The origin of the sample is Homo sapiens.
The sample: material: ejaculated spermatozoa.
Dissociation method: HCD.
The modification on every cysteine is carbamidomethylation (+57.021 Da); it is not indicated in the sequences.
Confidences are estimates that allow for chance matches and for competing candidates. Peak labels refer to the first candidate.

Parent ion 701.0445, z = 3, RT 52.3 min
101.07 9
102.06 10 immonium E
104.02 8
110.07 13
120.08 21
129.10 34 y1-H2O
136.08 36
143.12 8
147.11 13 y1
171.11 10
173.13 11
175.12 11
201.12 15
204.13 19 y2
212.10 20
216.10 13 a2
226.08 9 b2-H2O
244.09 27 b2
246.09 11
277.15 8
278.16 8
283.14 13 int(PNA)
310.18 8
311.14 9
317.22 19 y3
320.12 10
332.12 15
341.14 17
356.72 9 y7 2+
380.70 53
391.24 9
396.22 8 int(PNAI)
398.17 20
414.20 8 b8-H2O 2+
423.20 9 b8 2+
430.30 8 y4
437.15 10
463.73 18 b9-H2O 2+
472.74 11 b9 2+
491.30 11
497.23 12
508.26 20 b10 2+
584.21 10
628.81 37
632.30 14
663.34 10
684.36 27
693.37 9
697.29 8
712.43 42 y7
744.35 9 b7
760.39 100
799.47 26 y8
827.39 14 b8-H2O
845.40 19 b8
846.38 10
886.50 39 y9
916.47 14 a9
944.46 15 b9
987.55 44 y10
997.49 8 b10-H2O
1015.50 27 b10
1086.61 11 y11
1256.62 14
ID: NESGKEVTVAVTSSPNAILGK
How sure: 0.99
Monoisotopic mass: 2100.1063 Da; Error: +2.6 ppm; Backbone bonds with an ion: 13 of 20; Observed mass: 2100.112 Da; Residues the ladder does not order: N1-E2, S3-V7, P15-A17